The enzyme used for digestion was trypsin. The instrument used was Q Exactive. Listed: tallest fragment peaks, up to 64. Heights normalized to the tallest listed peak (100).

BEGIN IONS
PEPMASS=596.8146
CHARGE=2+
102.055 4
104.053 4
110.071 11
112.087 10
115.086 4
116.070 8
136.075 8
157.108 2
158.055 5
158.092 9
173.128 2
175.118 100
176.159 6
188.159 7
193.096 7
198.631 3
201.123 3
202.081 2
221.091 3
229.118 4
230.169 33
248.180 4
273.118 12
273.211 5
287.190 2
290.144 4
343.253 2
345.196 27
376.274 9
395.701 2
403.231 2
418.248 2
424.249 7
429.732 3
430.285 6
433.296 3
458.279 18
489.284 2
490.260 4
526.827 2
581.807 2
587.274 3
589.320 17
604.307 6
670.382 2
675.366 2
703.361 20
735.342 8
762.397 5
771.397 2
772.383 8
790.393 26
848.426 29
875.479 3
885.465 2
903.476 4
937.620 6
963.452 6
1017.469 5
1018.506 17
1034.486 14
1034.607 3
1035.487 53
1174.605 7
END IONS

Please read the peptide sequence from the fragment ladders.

In neutral form, the 2+ precursor at m/z 596.8146 has a mass of 1191.615 Da.

y series, C-terminal end first, starting from the mass of water plus a proton (19.018):
y1 175.118: +156.100 = R
y2 290.144: +115.026 = D
y3 403.231: +113.087 = L/I
y4 490.260: +87.029 = S
y5 604.307: +114.047 = N
y6 735.342: +131.035 = M
y7 848.426: +113.084 = L/I
Spacing between the final y ion and MH+: 344.20 = D with the terminal +229.16

The b series is read from the N-terminus and starts from a proton (1.007):
b1 345.196: +344.189 = D with the terminal +229.16
b2 458.279: +113.083 = L/I
b3 589.320: +131.041 = M
b4 703.361: +114.041 = N
b5 790.393: +87.032 = S
b6 903.476: +113.083 = L/I
b7 1018.506: +115.030 = D
MH+ - H2O - last b ion: 156.11 = R

The peptide in the match is (+229.16)-DIMNSIDR, at 1191.612 Da by calculation. Telling L from I takes more than these masses.

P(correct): 0.99
Ions assigned: y1+ 175.12 | intact tag 230.17 | y7+ 848.43 | b1+ 345.20 | b5+ 790.39 | b4+ 703.36 | b2+ 458.28 | b7+ 1018.51 | b3+ 589.32 | y2-NH3+ 273.12 | imm. R-NH3 112.09 | y1-NH3+ 158.09 | y6+ 735.34 | b5-H2O+ 772.38 | y5+ 604.31 | a2+ 430.29 | a5+ 762.40 | imm. M 104.05 | y2+ 290.14 | y4+ 490.26 | int(ID) 229.12 | b6+ 903.48 | int(SI) 201.12 | y5-NH3+ 587.27 | a6+ 875.48 | y3+ 403.23 | int(SI-CO) 173.13 | b6-H2O+ 885.47 | y1-H2O+ 157.11 | int(NS) 202.08 | a4+ 675.37